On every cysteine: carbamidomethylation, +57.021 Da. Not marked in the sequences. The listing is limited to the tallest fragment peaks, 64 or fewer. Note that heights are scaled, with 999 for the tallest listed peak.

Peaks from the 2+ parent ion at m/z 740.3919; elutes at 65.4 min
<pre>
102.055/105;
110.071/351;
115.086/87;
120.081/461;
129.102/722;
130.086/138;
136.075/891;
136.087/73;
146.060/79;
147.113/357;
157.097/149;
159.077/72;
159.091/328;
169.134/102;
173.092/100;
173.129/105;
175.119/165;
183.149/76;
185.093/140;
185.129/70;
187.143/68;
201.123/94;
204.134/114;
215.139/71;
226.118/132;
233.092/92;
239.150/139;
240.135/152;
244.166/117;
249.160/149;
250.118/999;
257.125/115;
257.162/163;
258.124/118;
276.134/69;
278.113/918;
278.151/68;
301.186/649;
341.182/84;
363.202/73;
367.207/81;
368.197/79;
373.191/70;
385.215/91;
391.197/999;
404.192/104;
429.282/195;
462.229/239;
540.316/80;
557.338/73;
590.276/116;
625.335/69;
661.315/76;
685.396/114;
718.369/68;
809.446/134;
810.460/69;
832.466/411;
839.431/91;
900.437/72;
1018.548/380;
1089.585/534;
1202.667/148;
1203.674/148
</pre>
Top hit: NYLAWFQQKPGK
Confidence: 99%
Other candidates: -
Chemical formula: C71H102N18O17
Calculated monoisotopic mass: 1478.7670 Da
Matched intensity: 72%
Bond coverage: 10 of 11
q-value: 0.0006
Stretches of unproven order: N1-Y2
Peak labels:
- 250.118: a_2
- 391.197: b_3
- 278.113: b_2
- 136.075: imm Y
- 129.102: y_1-H2O
- 301.186: y_3
- 1089.585: y_9
- 120.081: imm F
- 832.466: y_7
- 1018.548: y_8
- 147.113: y_1
- 159.091: imm W
- 462.229: b_4
- 429.282: y_4
- 257.162: internal QK
- 1202.667: y_10
- 1203.674: y_10 M+1
- 130.086: y_1-NH3
- 258.124: internal AW
- 257.125: internal QQ
- 685.396: y_6
- 204.134: y_2
- 404.192: internal FQQ
- 540.316: y_5-NH3
- 557.338: y_5
- 363.202: a_3
- 373.191: b_3-H2O
- 185.129: internal LA
- 276.134: internal FQ

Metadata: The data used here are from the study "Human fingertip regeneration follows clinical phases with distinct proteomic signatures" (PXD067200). The biological material was derived from Homo sapiens. The sample: material: wound fluid; clinical group: fingertip amputation wound; treatment: silicone finger cap. Proteolysis was carried out with trypsin. Note that the instrument was Q Exactive HF.